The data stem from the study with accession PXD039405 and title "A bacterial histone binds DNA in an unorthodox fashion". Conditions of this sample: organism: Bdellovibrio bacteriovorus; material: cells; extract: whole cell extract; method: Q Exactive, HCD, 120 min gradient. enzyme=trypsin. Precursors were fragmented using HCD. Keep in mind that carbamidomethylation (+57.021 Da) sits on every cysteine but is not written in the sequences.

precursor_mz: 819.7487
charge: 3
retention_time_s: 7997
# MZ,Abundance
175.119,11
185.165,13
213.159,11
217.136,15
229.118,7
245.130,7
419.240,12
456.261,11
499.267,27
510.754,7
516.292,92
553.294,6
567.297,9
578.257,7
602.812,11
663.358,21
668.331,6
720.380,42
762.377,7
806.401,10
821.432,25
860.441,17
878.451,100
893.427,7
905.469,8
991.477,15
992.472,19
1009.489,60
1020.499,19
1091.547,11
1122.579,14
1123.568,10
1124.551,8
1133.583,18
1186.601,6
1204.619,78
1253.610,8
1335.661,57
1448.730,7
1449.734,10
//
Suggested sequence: IVETPHEVDLAMIMGTGFPPFR [99%]
Molecular formula: C112H173N27O31S2
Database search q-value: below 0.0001
Precursor neutral mass: 2456.224 Da
Fragment ions: y1 (175.119) | a2 (185.165) | b2 (213.159) | internal MI-CO (217.136) | internal VE (229.118) | internal MI (245.130) | y3 (419.240) | y4-NH3 (499.267) | b9^2+ (510.754) | y4 (516.292) | b10^2+ (567.297) | internal PHEVD (578.257) | b11^2+ (602.812) | y5 (663.358) | b12^2+ (668.331) | y6 (720.380) | b7 (806.401) | y7 (821.432) | y8-H2O (860.441) | y8 (878.451) | b8 (905.469) | y9-H2O (991.477) | y9-NH3 (992.472) | y9 (1009.489) | b9 (1020.499) | y10 (1122.579) | b10 (1133.583) | b11-H2O (1186.601) | b11 (1204.619) | y11 (1253.610) | b12 (1335.661) | b13 (1448.730) | b13 iso1 (1449.734)